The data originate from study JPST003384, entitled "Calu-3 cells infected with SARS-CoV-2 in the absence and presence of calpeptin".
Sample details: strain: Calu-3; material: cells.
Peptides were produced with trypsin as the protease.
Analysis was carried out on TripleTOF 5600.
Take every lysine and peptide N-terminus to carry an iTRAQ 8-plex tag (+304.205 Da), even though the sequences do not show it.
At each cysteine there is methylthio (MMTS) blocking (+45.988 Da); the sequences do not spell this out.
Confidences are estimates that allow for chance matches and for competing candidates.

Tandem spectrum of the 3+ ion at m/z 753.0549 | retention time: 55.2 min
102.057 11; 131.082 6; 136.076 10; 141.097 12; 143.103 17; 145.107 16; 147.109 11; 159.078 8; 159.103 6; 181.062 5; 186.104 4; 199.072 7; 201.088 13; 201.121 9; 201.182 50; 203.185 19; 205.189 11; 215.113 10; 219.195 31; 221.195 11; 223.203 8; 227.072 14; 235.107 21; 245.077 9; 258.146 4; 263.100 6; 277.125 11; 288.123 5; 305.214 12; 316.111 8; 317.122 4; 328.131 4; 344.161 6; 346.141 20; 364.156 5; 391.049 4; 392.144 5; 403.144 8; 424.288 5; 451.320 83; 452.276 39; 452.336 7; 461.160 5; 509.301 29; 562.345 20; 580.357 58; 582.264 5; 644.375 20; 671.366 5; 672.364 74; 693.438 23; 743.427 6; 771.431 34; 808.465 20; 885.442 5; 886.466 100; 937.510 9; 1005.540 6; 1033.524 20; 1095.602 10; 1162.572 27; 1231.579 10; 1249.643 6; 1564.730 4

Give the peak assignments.
131.082 (int SA-28), 136.076 (Imm-Y), 159.078 (int SA), 201.088 (int AE), 235.107 (int DF-28), 245.077 (int ED), 263.100 (int DF), 305.214 (tag ion), 316.111 (int AED), 392.144 (int DFE), 403.144 (int SAED), 424.288 (a1), 451.320 (y1), 452.276 (b1), 509.301 (b2), 562.345 (y2-18), 580.357 (y2), 644.375 (a3), 672.364 (b3), 693.438 (y3), 771.431 (b4), 808.465 (y4), 886.466 (b5), 937.510 (y5), 1033.524 (b6), 1095.602 (y7), 1162.572 (b7), 1231.579 (b8-18), 1564.730 (b11)

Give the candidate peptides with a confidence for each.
{"FGYVDFESAEDLEK": 0.99}

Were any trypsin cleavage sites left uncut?
It has none.

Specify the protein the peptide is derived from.
Nucleolin (NCL, P19338), residues 349 to 362.

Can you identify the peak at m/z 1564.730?
The signal at m/z 1564.730 is annotated b11: the first 11 residues (FGYVDFESAED), charge 1+.